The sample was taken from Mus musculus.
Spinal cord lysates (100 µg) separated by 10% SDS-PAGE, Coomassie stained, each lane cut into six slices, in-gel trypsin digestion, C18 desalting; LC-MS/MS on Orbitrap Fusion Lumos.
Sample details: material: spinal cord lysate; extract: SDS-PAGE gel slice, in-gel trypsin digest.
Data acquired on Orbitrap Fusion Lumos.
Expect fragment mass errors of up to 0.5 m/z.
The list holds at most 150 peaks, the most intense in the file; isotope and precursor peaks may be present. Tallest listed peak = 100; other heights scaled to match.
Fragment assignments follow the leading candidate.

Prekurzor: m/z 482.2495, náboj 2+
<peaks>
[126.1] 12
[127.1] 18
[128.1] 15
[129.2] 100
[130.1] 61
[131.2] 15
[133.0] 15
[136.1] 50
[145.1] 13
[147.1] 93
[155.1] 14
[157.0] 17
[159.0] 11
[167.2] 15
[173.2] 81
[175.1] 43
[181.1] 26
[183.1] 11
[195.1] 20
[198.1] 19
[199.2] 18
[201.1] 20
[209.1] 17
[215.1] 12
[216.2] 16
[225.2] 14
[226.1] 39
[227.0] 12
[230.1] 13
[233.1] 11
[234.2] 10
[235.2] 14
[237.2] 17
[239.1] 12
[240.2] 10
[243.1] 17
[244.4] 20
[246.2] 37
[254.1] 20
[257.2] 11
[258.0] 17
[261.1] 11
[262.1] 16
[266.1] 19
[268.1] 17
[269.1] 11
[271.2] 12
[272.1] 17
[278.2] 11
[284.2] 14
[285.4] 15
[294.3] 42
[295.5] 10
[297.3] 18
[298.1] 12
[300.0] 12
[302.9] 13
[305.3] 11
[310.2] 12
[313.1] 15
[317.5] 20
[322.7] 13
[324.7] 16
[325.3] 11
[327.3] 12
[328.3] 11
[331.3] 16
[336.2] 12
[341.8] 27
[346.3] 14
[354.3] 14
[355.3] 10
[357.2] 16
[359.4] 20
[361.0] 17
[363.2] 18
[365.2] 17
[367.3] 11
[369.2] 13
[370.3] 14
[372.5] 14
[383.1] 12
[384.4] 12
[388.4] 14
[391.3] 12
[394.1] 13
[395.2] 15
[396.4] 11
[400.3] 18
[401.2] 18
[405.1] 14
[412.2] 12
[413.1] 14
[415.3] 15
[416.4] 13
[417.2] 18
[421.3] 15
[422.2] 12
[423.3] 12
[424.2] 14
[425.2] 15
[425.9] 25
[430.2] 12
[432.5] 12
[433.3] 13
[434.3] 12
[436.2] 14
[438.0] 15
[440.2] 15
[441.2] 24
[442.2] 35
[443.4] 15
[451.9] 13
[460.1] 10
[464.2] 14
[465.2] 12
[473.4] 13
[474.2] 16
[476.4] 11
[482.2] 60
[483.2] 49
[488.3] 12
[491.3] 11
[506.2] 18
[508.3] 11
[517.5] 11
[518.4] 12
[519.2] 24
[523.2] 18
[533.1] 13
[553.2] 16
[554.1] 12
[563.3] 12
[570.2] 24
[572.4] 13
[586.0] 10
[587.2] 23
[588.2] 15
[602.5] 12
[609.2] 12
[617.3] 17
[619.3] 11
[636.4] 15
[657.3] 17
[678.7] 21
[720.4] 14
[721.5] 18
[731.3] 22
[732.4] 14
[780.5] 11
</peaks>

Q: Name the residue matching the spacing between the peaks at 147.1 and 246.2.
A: A difference of 99.1 is observed; it matches valine (V), residue mass 99.1.

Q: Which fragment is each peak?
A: y1-18 = 129.2 | y1 = 147.1 | a2 = 215.1 | b2-17 = 226.1 | b2 = 243.1 | y2 = 246.2 | b3-17 = 313.1 | y3 = 359.4 | precursor-18^2 = 473.4 | y4 = 506.2 | y6 = 721.5

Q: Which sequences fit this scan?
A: QNSQM[Oxidation]IVK
Posterior probability: 99%

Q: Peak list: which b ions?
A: b2.

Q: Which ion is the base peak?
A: The signal at m/z 129.2 corresponds to y1-18, namely the last residue (K), charge 1+ after loss of water.

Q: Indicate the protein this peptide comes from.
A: Unconventional myosin-XVIIIa (Myo18a, Q9JMH9), residues 130 to 137.